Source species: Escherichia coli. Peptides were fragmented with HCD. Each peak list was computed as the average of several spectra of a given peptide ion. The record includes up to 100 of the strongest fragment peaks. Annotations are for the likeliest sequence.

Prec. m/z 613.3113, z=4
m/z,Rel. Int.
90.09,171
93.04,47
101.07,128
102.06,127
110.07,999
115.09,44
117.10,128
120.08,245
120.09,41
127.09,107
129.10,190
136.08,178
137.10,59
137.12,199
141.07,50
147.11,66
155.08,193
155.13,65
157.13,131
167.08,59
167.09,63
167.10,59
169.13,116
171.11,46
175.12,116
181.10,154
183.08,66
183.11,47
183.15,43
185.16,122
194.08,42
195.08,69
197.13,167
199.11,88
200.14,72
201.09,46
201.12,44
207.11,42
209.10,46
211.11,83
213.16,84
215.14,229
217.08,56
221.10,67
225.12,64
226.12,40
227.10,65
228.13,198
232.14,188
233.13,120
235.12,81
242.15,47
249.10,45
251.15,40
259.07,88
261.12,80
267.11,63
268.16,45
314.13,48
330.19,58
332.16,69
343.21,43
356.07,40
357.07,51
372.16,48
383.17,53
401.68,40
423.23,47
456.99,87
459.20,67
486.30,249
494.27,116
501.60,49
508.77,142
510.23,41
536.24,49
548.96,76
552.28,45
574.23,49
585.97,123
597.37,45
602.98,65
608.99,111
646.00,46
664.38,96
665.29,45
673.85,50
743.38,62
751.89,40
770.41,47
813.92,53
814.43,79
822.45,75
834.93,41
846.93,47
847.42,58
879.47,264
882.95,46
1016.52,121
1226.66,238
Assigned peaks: y(3)+ (423.23) | y(4)+ (494.27) | y(6)+ (664.38) | y(8)+ (822.45) | y(9)+ (879.47) | y(10)+ (1016.52) | y(10)++ (508.77) | y(12)+ (1226.66) | y(16)++ (846.93) | b(2)+ (228.13) | y(2)-H2O+ (268.16) | y(13)-NH3++ (673.85) | b(2)-NH3+ (211.11) | a(2)+ (200.14) | internal-GIA (242.15) | internal-M(ox)LA (332.16) | immonium Q (101.07) | immonium E (102.06) | immonium H (110.07) | y(16)++ iso1 (847.42)
Match: VQM(ox)LAQAAEEHPLHGGTGIAHTR(+10), probability 0.90
Molecular formula: C97[13C]6H166N30[15N]4O33S
Source protein: Glutamine--fructose-6-phosphate aminotransferase [isomerizing] (glmS, P17169)
Stretches of unproven order: V1-Q2, M3-A7, A8-H11, P12-L13, G16-T17, G18-I19, H21-R23